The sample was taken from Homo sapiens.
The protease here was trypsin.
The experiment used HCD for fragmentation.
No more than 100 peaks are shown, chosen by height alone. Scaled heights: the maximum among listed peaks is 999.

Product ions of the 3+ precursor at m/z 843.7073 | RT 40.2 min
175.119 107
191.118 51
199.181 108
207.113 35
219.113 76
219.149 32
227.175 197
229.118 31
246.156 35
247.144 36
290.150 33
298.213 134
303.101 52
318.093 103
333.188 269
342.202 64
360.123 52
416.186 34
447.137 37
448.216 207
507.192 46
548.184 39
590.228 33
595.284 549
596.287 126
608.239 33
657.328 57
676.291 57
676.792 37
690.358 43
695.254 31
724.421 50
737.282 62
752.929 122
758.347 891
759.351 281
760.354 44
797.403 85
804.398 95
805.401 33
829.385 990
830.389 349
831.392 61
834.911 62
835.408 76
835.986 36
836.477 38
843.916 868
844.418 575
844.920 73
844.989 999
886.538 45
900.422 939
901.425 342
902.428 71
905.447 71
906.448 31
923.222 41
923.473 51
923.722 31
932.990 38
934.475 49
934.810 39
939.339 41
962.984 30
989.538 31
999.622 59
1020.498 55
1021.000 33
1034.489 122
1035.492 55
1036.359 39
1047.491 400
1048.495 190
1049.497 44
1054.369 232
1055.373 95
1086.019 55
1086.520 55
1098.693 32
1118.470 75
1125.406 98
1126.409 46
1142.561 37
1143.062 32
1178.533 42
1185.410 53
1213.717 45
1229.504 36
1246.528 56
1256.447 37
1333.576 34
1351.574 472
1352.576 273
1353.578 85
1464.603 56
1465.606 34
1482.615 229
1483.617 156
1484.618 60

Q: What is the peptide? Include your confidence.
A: LLAPDM(+15.99)FTESDDMFAAYFDSAR
Match probability: 99%
Lower-ranked matches: n/a

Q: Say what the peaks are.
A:
175.119: y1
246.156: y2
333.188: y3
448.216: y4
595.284: y5
758.347: y6
829.385: y7
900.422: y8
1047.491: y9
1178.533: y10
227.175: b2
298.213: b3
657.328: b6
804.398: b7
905.447: b8
1034.489: b9
1351.574: b12
1482.615: b13
1464.603: b13-H2O
199.181: a2
191.118: int FA-CO
219.113: int FA
290.150: int FAA
318.093: int SDD
360.123: int PDM(+15.99)
447.137: int ESDD
507.192: int PDM(+15.99)F
608.239: int PDM(+15.99)FT
737.282: int PDM(+15.99)FTE
596.287: y5 isotope
759.351: y6 isotope
760.354: y6 2nd isotope
805.401: b7 isotope
830.389: y7 isotope
831.392: y7 2nd isotope
901.425: y8 isotope
902.428: y8 2nd isotope
906.448: b8 isotope
1035.492: b9 isotope
1048.495: y9 isotope
1049.497: y9 2nd isotope
1352.576: b12 isotope
1353.578: b12 2nd isotope
1465.606: b13-H2O isotope
1483.617: b13 isotope
1484.618: b13 2nd isotope

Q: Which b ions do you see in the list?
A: b2, b3, b6, b7, b8, b9, b12 and b13.

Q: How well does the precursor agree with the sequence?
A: The theoretical value, m/z 843.7031, yields a relative error of +4.9 ppm.